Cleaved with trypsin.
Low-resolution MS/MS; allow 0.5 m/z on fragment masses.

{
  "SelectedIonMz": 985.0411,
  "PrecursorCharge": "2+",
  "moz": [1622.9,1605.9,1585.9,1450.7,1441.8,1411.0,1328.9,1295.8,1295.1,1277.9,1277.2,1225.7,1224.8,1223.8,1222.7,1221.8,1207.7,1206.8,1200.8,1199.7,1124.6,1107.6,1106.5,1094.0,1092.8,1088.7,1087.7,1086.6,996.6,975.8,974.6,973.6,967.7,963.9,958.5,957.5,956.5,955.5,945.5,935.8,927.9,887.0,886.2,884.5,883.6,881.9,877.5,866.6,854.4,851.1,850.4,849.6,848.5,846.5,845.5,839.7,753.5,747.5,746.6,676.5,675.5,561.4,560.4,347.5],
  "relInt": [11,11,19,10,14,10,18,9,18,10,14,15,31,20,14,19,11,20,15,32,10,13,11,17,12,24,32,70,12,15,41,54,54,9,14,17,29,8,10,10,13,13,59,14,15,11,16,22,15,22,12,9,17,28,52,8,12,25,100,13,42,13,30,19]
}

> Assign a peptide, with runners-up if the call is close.
VVANGSNQIIQVADGGVLSK [firm]

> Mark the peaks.
746.6 (y8), 1086.6 (y11), 886.2 (y18++), 973.6 (y10), 845.5 (y9), 675.5 (y7), 974.6 (y10 isotope), 1199.7 (y12), 1087.7 (y11 isotope), 560.4 (y6), 846.5 (y9 isotope), 747.5 (y8 isotope), 866.6 (b9-NH3), 1206.8 (b12-NH3), 1223.8 (b12), 1585.9 (y16), 347.5 (y3), 883.6 (b9), 1200.8 (y12 isotope), 1441.8 (y14), 561.4 (y6 isotope), 676.5 (y7 isotope), 753.5 (b8-NH3), 996.6 (b10), 1207.7 (b12-NH3 isotope), 1605.9 (b17-NH3), 1622.9 (b17), 1277.9 (b13-NH3), 935.8 (y19++), 1124.6 (b11)

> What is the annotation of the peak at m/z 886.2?
That peak, m/z 886.2, is y18++: the last 18 residues (ANGSNQIIQVADGGVLSK), charge 2+.

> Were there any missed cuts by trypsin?
There are none.